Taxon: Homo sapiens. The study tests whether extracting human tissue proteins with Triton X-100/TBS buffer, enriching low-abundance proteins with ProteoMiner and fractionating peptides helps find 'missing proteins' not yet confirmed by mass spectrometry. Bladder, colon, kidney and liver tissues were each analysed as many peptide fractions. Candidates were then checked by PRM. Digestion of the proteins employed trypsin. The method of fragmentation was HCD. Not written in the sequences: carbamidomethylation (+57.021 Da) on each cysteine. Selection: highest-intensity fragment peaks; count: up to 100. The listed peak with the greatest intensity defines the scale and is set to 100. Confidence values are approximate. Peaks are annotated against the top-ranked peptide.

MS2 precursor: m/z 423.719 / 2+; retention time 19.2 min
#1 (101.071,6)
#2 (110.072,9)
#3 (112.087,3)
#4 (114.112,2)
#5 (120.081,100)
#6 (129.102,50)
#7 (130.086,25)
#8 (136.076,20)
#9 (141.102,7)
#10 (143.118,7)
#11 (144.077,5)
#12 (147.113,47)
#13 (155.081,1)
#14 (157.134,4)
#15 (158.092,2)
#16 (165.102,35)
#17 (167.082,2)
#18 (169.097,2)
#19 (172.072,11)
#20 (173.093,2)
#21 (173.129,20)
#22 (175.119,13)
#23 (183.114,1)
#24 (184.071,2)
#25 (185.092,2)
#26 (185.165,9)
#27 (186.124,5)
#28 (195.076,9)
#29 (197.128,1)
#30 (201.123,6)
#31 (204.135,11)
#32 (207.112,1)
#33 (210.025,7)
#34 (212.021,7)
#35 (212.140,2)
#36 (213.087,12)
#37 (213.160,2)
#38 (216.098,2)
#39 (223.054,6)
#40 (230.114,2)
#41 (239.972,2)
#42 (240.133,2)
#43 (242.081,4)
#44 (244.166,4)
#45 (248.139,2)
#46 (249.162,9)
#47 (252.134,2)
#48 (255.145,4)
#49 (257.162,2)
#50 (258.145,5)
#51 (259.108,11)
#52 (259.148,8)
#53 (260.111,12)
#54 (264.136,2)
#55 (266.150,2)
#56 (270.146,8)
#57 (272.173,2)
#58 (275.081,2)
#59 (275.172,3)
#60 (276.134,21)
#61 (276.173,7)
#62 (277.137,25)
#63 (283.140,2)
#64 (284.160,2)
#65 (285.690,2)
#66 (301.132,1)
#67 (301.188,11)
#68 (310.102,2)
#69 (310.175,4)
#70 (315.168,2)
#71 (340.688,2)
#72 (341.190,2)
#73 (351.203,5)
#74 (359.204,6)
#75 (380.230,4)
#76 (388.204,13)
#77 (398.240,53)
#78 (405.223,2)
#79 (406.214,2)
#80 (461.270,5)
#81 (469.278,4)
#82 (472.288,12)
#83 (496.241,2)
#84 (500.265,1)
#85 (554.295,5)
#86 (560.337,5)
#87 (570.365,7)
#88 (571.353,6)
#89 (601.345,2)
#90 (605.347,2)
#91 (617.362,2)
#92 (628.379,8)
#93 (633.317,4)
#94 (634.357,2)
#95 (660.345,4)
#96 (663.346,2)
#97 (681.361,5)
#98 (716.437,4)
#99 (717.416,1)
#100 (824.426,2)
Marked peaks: y_1 147.113, y_2 204.135, y_3 301.188, y_4 398.240, y_5 469.278, b_2 276.134, y_1-H2O 129.102, y_1-NH3 130.086, y_2-H2O 186.124, y_3-NH3 284.160, y_4-H2O 380.230, y_7-NH3 681.361, y_7-H2O²⁺ 340.688, b_2-NH3 259.108, a_2 248.139, int PPG 252.134, int APP 266.150, int TAP 270.146, Q immonium 101.071, F immonium 120.081, y_7-H2O²⁺ M+1 341.190
Possible sequences:
#1 FQTAPPGK as its M+1 isotope, probability 0.70
#2 FQ(+0.98)TAPPGK, probability 0.20
A deamidated peptide is hard to tell from a heavier isotope of the unmodified one.
Taxon: Homo sapiens